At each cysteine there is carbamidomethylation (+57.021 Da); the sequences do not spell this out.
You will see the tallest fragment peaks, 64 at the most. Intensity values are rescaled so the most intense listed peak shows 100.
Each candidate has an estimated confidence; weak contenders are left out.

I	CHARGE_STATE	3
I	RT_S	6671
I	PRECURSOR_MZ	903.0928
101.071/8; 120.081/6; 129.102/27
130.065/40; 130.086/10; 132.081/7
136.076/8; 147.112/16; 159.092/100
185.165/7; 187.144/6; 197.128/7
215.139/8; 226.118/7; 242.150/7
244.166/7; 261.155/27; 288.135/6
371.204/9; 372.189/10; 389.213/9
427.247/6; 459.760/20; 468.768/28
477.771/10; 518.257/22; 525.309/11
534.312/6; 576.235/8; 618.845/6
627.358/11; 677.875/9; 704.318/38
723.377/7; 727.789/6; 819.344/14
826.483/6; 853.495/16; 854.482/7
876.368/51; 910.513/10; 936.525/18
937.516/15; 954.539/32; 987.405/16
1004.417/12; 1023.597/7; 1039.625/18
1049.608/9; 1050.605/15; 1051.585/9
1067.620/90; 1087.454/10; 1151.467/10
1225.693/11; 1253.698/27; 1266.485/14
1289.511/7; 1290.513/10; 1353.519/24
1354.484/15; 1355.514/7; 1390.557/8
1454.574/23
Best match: QLLRDNLTLWTSDM(ox)QGDGEEQNK (confident, 99%)
PTMs: oxidation on M14
Mass error: +0.4 ppm
Bonds covered: 16 of 22
Protein's organism: Homo sapiens
Residues whose order the peaks leave open: Q1-L2, L3-L7, G18-E19
Identified fragments:
| m/z | ion |
|---|---|
| 101.071 | a1 |
| 129.102 | y1-H2O |
| 130.086 | y1-NH3 |
| 147.112 | y1 |
| 159.092 | immonium W |
| 187.144 | internal-LT-CO |
| 197.128 | internal-LT-H2O |
| 215.139 | internal-LT |
| 242.150 | b2 |
| 261.155 | y2 |
| 288.135 | internal-WT |
| 371.204 | y3-H2O |
| 372.189 | y3-NH3 |
| 389.213 | y3 |
| 427.247 | b7²⁺ |
| 468.768 | b8-H2O²⁺ |
| 477.771 | b8²⁺ |
| 518.257 | y4 |
| 525.309 | b9-H2O²⁺ |
| 534.312 | b9²⁺ |
| 576.235 | y10²⁺ |
| 618.845 | b10-NH3²⁺ |
| 627.358 | b10²⁺ |
| 677.875 | b11²⁺ |
| 704.318 | y6 |
| 723.377 | b6-NH3 |
| 727.789 | y13²⁺ |
| 819.344 | y7 |
| 853.495 | b7 |
| 876.368 | y8 |
| 936.525 | b8-H2O |
| 937.516 | b8-NH3 |
| 954.539 | b8 |
| 987.405 | y9-NH3 |
| 1004.417 | y9 |
| 1039.625 | a9 |
| 1049.608 | b9-H2O |
| 1050.605 | b9-NH3 |
| 1067.620 | b9 |
| 1151.467 | y10 |
| 1253.698 | b10 |
| 1266.485 | y11 |
| 1353.519 | y12 |
| 1454.574 | y13 |

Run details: organism=Homo sapiens. The sample: method: Q Exactive, LC-MS/MS. Fragmented using HCD.